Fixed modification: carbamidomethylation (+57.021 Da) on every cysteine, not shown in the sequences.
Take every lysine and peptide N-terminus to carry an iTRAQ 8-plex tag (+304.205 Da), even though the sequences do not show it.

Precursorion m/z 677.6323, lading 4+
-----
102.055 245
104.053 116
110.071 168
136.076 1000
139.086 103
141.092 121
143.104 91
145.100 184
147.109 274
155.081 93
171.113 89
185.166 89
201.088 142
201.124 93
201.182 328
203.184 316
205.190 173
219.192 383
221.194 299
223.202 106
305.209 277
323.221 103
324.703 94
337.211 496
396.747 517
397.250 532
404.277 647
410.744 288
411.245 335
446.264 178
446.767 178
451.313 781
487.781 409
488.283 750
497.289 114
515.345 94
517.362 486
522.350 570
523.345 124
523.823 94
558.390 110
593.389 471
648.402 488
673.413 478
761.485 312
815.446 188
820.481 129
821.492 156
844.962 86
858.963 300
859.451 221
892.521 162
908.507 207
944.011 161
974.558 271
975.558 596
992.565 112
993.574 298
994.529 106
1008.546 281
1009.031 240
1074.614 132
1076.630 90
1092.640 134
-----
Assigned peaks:
* 451.313 = y1
* 404.277 = b1
* 522.350 = y2
* 648.402 = b3
* 517.362 = b2
* 593.389 = y3
* 411.245 = y5^2+
* 761.485 = b4
* 858.963 = b13^2+
* 1008.546 = b16^2+
* 305.209 = whole tag
* 974.558 = y7-17
* 102.055 = immonium E
* 908.507 = b14^2+
* 815.446 = b12^2+
* 446.767 = y6^2+
* 892.521 = y6
* 944.011 = b15^2+
* 821.492 = y5
* 104.053 = immonium M
* 1076.630 = b7
Ranked matches: {"VIMIVTDGRPQDSVAEVAAK": "very strong"}
Backbone bonds with an ion: 13 of 19
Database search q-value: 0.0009
Taxon: Capra hircus
Precursor neutral mass: 2706.500 Da
Residues the ladder does not order: V5-D7, G8-D12

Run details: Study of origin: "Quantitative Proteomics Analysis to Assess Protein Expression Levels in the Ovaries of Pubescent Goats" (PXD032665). Species: Capra hircus. Proteolysis: trypsin. Note that the instrument was Q Exactive HF.